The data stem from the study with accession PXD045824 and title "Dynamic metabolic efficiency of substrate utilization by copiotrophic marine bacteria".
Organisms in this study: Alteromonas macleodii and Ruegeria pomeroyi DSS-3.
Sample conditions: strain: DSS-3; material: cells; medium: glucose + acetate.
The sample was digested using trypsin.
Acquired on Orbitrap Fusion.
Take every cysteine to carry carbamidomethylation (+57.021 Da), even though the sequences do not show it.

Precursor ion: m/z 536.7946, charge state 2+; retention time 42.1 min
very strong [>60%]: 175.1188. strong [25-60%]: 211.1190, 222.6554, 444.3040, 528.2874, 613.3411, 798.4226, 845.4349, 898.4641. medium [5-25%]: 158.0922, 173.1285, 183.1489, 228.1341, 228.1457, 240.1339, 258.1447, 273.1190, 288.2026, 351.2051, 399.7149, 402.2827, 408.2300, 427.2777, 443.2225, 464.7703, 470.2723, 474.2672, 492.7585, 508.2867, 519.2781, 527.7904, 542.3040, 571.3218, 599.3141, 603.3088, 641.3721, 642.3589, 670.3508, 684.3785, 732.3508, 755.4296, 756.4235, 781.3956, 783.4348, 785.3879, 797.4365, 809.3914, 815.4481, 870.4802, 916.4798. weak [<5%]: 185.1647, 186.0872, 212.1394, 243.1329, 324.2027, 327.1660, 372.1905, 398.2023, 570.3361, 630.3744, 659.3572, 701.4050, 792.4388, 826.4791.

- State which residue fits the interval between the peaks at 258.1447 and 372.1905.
  Observed difference: 114.0458. Matching residue: asparagine (N). Residue mass: 114.0429.

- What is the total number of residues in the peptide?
  Residues: 10.

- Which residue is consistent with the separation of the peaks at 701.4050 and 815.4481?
  Here the gap is 114.0431, a match for asparagine (N) with its residue mass of 114.0429.

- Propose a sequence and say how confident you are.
  #1 GSLNAADRLR - near certain, 99%

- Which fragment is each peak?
  175.1188 = y1, 288.2026 = y2, 444.3040 = y3, 630.3744 = y5, 701.4050 = y6, 351.2051 = y6(2+), 815.4481 = y7, 408.2300 = y7(2+), 464.7703 = y8(2+), 508.2867 = y9(2+), 258.1447 = b3, 372.1905 = b4, 443.2225 = b5, 785.3879 = b8, 898.4641 = b9, 158.0922 = y1-NH3, 427.2777 = y3-NH3, 542.3040 = y4-NH3, 613.3411 = y5-NH3, 684.3785 = y6-NH3, 797.4365 = y7-H2O, 798.4226 = y7-NH3, 399.7149 = y7-NH3(2+), 240.1339 = b3-H2O, 870.4802 = a9, 527.7904 = prec-H2O(2+), 528.2874 = prec-NH3(2+), 186.0872 = NA internal, 228.1341 = LN internal

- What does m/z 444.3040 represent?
  At m/z 444.3040: y3, corresponding to the last 3 residues (RLR), charge 1+.